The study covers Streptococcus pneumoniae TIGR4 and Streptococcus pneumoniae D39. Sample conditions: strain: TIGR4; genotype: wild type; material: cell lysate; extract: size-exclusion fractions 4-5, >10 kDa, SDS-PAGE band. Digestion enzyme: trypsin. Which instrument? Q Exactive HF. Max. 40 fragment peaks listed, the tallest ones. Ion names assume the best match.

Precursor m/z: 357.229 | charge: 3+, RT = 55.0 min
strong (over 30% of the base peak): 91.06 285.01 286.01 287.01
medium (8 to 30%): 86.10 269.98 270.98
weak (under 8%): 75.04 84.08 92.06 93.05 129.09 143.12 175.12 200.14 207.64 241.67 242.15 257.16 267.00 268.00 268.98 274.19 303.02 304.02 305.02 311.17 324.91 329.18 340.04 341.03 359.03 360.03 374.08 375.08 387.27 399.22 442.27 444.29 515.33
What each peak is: y1 +R = 175.12; y2 +V = 274.19; y3 +L = 387.27; y4 +G = 444.29; y5 +A = 515.33; b2 +AK = 200.14; b3 +E = 329.18; b4 +I = 442.27; y2-NH3 = 257.16; b2-NH3++ = 92.06; b3-H2O = 311.17; Imm-K-NH3 = 84.08; Imm-L/I = 86.10
ID: AKEIIAGLVR
Confidence in the match: probable, 90%
Molecular formula: C48H88N14O13
Calculated monoisotopic mass: 1068.6655 Da
Intensity explained: 13%
Bonds covered: 8 of 9
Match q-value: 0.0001
Protein: Polyribonucleotide nucleotidyltransferase (pnp, Q04LT4)
Location: 611-620
Precursor neutral mass: 1068.665 Da
Order not shown by the fragments: A1-K2